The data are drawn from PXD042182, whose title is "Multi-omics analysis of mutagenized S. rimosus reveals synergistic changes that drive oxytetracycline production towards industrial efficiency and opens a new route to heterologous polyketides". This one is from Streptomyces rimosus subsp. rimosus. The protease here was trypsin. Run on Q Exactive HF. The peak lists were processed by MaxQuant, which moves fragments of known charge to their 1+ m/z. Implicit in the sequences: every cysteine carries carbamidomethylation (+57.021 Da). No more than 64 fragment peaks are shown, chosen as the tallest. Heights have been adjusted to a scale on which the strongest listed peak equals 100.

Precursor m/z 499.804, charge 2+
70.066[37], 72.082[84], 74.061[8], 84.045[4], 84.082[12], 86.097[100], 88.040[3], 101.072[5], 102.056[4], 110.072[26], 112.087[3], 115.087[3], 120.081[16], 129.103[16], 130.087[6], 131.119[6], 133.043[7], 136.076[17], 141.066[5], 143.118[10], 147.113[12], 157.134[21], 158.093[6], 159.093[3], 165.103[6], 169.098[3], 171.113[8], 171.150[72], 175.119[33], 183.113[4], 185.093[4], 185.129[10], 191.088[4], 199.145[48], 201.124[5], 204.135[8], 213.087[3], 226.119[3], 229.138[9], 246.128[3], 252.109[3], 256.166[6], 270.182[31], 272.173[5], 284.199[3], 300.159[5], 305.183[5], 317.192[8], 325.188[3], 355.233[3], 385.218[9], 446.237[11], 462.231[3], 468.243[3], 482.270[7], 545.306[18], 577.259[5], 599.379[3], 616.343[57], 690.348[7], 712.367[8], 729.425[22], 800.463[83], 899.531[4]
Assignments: 175.119 y1+ | 317.192 y3+ | 446.237 y4+ | 545.306 y5+ | 616.343 y6+ | 729.425 y7+ | 800.463 y8+ | 899.531 y9+ | 199.145 b2+ | 270.182 b3+ | 158.093 y1-NH3+ | 300.159 y6-NH3++ | 171.150 a2+ | 143.118 int(VA-CO) | 157.134 int(AI-CO) | 171.113 int(VA) | 185.129 int(AI) | 256.166 int(AIA) | 284.199 int(VAI) | 355.233 int(VAIA) | 72.082 imm. V | 84.045 imm. E-H2O | 86.097 imm. L/I | 102.056 imm. E | 112.087 imm. R-NH3
What it could be:
1) VVAIAVEAAR: 99%
Mods: none
Calculated mass: 997.5920 Da
Cleavages seen: 8 of 9
From protein: Threonine synthase (thrC3, A0ABY3Z0Q9)
Position in protein: 130-139
Protein's organism: Streptomyces rimosus
Measured neutral mass: 997.593 Da
Order not shown by the fragments: none